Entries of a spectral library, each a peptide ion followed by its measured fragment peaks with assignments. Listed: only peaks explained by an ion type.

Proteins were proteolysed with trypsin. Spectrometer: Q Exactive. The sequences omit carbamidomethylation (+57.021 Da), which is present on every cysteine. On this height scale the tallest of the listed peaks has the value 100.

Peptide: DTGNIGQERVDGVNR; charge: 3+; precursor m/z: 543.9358
175.119 24 y1
189.087 25 a2
199.071 14 b2-H2O
217.082 11 b2
256.092 9 b3-H2O
272.134 7 y2-NH3
388.146 7 b4
445.251 58 y4
556.779 7 y10-NH3^2
560.278 13 y5
659.346 9 y6
698.843 9 y13-NH3^2
798.415 13 y7-NH3
815.447 13 y7
927.465 14 y8-NH3
1112.543 12 y10-NH3
1129.569 100 y10
1242.655 35 y11
1339.665 12 y12-NH3
1356.695 14 y12
1413.718 78 y13
Probability correct: 0.99

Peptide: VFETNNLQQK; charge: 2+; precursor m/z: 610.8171
219.149 100 a2
229.092 10 int NN
247.144 32 b2
249.123 13 int FE-CO
257.161 7 y2-H2O
258.143 22 y2-NH3
275.170 8 y2
277.118 11 int FE
385.218 21 y3-H2O
386.202 35 y3-NH3
443.224 10 int TNNL
516.313 17 y4
630.356 13 y5
744.402 6 y6
828.416 11 y7-NH3
845.448 51 y7
956.482 11 y8-H2O
957.465 14 y8-NH3
974.493 50 y8
Probability correct: 0.99